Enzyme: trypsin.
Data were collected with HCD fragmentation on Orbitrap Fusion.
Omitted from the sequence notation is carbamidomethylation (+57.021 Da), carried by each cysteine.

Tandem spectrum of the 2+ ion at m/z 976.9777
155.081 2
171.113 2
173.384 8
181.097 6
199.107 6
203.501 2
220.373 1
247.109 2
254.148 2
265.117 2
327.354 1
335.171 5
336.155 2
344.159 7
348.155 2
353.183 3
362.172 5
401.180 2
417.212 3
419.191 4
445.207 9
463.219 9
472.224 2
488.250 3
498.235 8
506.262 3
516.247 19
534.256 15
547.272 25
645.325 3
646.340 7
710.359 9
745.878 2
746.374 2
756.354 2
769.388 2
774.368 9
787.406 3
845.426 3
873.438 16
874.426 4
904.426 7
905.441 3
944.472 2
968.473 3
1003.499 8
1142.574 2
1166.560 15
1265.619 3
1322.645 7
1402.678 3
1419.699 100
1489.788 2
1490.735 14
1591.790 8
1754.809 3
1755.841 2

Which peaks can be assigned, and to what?
547.272: y5, 646.340: y6, 904.426: y8, 1003.499: y9, 1166.560: y10, 1265.619: y11, 1322.645: y12, 1419.699: y13, 710.359: y13++, 1490.735: y14, 745.878: y14++, 1591.790: y15, 199.107: b2, 362.172: b3, 463.219: b4, 534.256: b5, 787.406: b8, 1402.678: y13-NH3, 181.097: b2-H2O, 344.159: b3-H2O, 445.207: b4-H2O, 516.247: b5-H2O, 769.388: b8-H2O, 171.113: a2, 506.262: a5, 968.473: p-NH3++, 155.081: PG internal, 247.109: TY-H2O internal, 254.148: PGV internal, 265.117: TY internal, 336.155: YTA internal, 417.212: PGVY internal, 645.325: PGVYVE internal, 746.374: y14++ M+1

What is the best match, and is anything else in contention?
1) PTYTAPGVYVEEVPSSQ[Deamidated]K, probability 90%

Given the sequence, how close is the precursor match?
The deviation from the calculated m/z of 976.9780 is -0.3 ppm.

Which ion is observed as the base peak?
The m/z 1419.699 peak is y13, meaning the last 13 residues (PGVYVEEVPSSQK), charge 1+.

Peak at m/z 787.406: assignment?
The peak at m/z 787.406 comes from b8, that is, the first 8 residues (PTYTAPGV), charge 1+.

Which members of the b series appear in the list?
b2, b3, b4, b5 and b8.